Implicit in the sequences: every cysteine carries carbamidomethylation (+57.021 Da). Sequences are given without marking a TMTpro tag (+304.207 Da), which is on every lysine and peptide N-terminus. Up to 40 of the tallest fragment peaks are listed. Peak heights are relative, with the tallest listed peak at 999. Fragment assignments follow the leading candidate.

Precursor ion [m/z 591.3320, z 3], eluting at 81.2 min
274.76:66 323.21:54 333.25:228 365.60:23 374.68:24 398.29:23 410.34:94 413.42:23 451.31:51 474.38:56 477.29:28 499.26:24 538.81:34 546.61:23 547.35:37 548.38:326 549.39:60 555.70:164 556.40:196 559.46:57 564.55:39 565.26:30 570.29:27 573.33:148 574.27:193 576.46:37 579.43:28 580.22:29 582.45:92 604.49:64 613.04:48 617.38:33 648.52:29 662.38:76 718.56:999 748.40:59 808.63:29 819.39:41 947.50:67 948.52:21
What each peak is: 451.31: y1 | 548.38: y2 | 662.38: y3 | 477.29: y5^2 | 748.40: b4 | 819.39: b5 | 410.34: b5^2 | 947.50: b6 | 474.38: b6^2 | 555.70: b7^2 | 617.38: b3-H2O | 549.39: y2 iso1 | 948.52: b6 iso1
Ranking:
  NESLAQYNPK (almost certain)
Precursor mass error: -1.1 ppm
Matched intensity: 29%
Backbone bonds with an ion: 6 of 9
From protein: Phosphatidylinositol 3-kinase regulatory subunit alpha (PIK3R1, P27986)
Location: 410-419
Stretches of unproven order: N1-L4

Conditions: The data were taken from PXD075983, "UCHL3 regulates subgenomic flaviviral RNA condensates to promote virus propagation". Species sampled: Homo sapiens. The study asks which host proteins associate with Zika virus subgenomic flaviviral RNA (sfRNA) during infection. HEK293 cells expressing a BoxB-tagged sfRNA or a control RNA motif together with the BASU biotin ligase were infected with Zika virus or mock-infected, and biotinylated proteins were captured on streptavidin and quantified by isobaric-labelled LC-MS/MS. Protein cleavage by trypsin. Mass spectrometer Q Exactive HF, fragmentation CID. Expect fragment mass errors of up to 0.5 m/z.